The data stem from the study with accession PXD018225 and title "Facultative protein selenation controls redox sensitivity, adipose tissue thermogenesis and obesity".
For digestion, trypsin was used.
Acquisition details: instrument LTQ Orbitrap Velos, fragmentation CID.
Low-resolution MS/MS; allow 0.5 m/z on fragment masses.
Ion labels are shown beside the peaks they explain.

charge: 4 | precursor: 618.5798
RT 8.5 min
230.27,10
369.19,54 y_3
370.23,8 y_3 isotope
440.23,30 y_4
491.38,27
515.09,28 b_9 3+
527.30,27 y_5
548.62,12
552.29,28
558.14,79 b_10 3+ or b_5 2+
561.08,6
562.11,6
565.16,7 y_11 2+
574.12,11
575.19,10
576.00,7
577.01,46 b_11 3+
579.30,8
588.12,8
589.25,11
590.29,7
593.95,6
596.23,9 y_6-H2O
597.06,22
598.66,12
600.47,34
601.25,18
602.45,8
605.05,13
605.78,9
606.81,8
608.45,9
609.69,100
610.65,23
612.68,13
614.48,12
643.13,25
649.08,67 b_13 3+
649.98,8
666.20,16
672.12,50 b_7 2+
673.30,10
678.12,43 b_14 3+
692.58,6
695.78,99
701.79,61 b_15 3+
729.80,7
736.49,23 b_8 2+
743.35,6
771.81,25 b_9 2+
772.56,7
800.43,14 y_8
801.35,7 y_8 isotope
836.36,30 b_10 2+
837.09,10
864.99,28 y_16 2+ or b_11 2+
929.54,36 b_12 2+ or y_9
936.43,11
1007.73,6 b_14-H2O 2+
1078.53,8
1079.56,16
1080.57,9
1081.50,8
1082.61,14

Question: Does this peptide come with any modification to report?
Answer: Yes; a TMT 6/10/11-plex tag on the N-terminus and a TMT 6/10/11-plex tag on K1.

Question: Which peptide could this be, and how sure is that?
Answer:
1. (tmt)-K(tmt)RDQEQVEAEGESSAPPR: 0.99

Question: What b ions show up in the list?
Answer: b7, b8, b9, b10, b11, b13, b14 and b15.